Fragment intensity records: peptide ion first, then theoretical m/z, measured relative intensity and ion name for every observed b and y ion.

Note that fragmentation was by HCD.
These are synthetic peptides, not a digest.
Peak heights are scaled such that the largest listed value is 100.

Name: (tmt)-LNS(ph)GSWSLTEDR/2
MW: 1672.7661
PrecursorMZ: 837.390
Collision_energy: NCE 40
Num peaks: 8
175.119 100 y1
290.146 39 y2
343.254 39 b1
419.188 4 y3
457.297 17 b2
520.236 10 y4
720.352 10 y6
1050.485 11 y9

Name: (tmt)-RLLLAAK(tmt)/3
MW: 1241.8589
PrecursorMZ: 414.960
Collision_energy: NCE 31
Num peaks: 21
193.639 20 b1²⁺
224.160 4 y2²⁺
250.181 12 b2²⁺
259.679 3 y3²⁺
306.723 21 b3²⁺
316.221 1 y4²⁺
363.265 23 b4²⁺
376.276 57 y1
386.271 5 b1
398.784 22 b5²⁺
434.303 11 b6²⁺
447.313 96 y2
499.355 4 b2
518.350 100 y3
612.439 10 b3
631.434 26 y4
725.523 10 b4
744.518 9 y5
796.561 9 b5
857.602 4 y6
867.598 6 b6

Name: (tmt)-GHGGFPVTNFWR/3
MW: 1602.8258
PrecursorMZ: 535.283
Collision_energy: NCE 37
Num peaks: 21
175.119 19 y1
212.629 30 b2²⁺
241.140 45 b3²⁺
269.650 78 b4²⁺
287.192 6 b1
343.185 29 b5²⁺
361.198 8 y2
391.711 3 b6²⁺
424.251 17 b2
441.245 1 b7²⁺
460.243 8 y7²⁺
481.272 14 b3
508.267 11 y3
538.294 84 b4
622.310 22 y4
685.362 70 b5
723.357 100 y5
822.426 45 y6
919.478 66 y7
1066.547 1 y8
1123.568 1 y9

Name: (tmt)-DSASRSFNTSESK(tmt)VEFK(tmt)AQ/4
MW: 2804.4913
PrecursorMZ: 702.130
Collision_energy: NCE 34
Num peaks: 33
147.076 29 y1
345.197 100 b1
373.703 67 b5²⁺
417.219 17 b6²⁺
432.229 17 b2
503.266 42 b3
547.775 17 b8²⁺
575.371 25 y3
590.298 29 b4
598.299 8 b9²⁺
619.323 42 b13³⁺
641.815 4 b10²⁺
652.346 38 b14³⁺
654.408 21 y7²⁺
658.363 8 y13³⁺
687.374 25 y14³⁺
695.360 100 b15³⁺
706.336 54 b11²⁺
722.440 67 y4
744.383 21 b16³⁺
749.852 12 b12²⁺
762.445 29 y9²⁺
768.418 8 y16³⁺
805.961 58 y10²⁺
821.108 75 y18³⁺
851.482 54 y5
856.485 38 y11²⁺
863.469 12 b17³⁺
913.507 29 y12²⁺
950.551 29 y6
987.041 12 y13²⁺
1030.557 21 y14²⁺
1042.537 8 b15²⁺

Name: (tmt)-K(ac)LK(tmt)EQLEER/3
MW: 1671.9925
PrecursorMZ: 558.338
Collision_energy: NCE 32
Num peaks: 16
175.119 48 y1
304.162 92 y2
400.276 11 b1
433.204 2 y3
435.812 8 b3²⁺
500.334 25 b4²⁺
513.360 4 b2
546.288 3 y4
564.363 42 b5²⁺
580.827 6 y7²⁺
620.905 30 b6²⁺
637.369 15 y8²⁺
674.347 6 y5
685.426 100 b7²⁺
749.948 35 b8²⁺
803.389 2 y6

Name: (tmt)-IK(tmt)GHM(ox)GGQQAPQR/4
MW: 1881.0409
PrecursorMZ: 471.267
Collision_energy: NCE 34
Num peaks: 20
175.119 30 y1
200.619 13 y3²⁺
298.869 12 b4³⁺
303.178 9 y2
347.881 12 b5³⁺
350.760 3 b2²⁺
366.888 10 b6³⁺
379.270 18 b3²⁺
385.895 8 b7³⁺
400.230 52 y3
428.581 8 b8³⁺
447.800 65 b4²⁺
471.267 100 y4
521.318 4 b5²⁺
578.339 12 b7²⁺
599.326 22 y5
642.368 11 b8²⁺
727.385 6 y6
784.406 3 y7
841.427 7 y8

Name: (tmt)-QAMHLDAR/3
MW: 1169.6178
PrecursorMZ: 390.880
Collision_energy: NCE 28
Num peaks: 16
175.119 60 y1
246.156 100 y2
306.167 23 y5²⁺
349.186 14 b4²⁺
358.229 33 b1
361.183 31 y3
405.728 2 b5²⁺
429.266 86 b2
463.242 17 b6²⁺
474.267 43 y4
498.760 2 b7²⁺
560.306 85 b3
611.326 26 y5
697.365 7 b4
742.366 3 y6
813.404 4 y7

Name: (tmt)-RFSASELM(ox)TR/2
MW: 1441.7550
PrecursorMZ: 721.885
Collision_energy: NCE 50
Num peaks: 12
175.119 100 y1
276.167 25 y2
386.271 21 b1
389.724 9 b5²⁺
454.245 21 b6²⁺
510.787 2 b7²⁺
533.340 3 b2
620.372 3 b3
691.409 6 b4
778.441 11 b5
907.484 28 b6
1020.568 2 b7

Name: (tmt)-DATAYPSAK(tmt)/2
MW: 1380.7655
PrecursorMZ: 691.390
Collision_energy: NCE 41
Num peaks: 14
345.197 44 b1
376.276 27 y1
416.234 21 b2
447.313 20 y2
517.282 46 b3
534.345 11 y3
588.319 77 b4
631.398 100 y4
751.382 46 b5
794.461 24 y5
865.498 12 y6
935.467 3 b7
966.546 5 y7
1037.583 4 y8

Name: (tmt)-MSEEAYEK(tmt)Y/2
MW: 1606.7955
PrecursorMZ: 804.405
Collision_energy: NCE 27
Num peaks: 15
361.211 46 b1
448.243 16 b2
539.339 50 y2
577.285 33 b3
668.382 23 y3
706.328 47 b4
713.868 100 b8²⁺
777.365 37 b5
831.445 36 y4
902.482 47 y5
940.428 30 b6
1031.525 34 y6
1069.471 57 b7
1160.567 15 y7
1247.599 67 y8

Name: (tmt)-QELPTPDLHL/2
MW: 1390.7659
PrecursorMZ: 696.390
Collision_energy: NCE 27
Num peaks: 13
269.161 65 y2
358.229 4 b1
382.245 38 y3
487.271 8 b2
497.272 2 y4
594.325 23 y5
600.355 28 b3
630.843 100 b9²⁺
792.425 9 y7
798.456 31 b5
905.509 3 y8
1010.536 47 b7
1123.620 54 b8

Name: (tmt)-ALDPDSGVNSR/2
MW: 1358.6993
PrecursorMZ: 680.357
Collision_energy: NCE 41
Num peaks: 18
175.119 23 y1
262.151 7 y2
301.207 42 b1
376.194 4 y3
414.291 20 b2
475.262 2 y4
529.318 100 b3
532.284 5 y5
619.316 90 y6
626.371 1 b4
734.343 3 y7
741.398 15 b5
828.430 4 b6
831.396 100 y8
885.452 15 b7
946.422 3 y9
984.520 2 b8
1059.506 2 y10

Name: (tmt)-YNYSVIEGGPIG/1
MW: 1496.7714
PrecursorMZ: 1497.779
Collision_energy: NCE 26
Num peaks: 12
393.234 5 b1
507.276 6 b2
642.346 8 y7
670.340 16 b3
757.372 20 b4
828.446 11 y9
856.440 62 b5
969.524 79 b6
1098.567 100 b7
1155.588 38 b8
1212.610 69 b9
1422.747 44 b11

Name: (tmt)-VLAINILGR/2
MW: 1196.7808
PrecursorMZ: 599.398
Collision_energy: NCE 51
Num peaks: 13
175.119 47 y1
232.140 13 y2
329.239 57 b1
345.224 9 y3
442.323 59 b2
458.309 6 y4
513.360 100 b3
572.352 6 y5
626.444 32 b4
685.436 3 y6
740.487 26 b5
756.473 4 y7
869.557 5 y8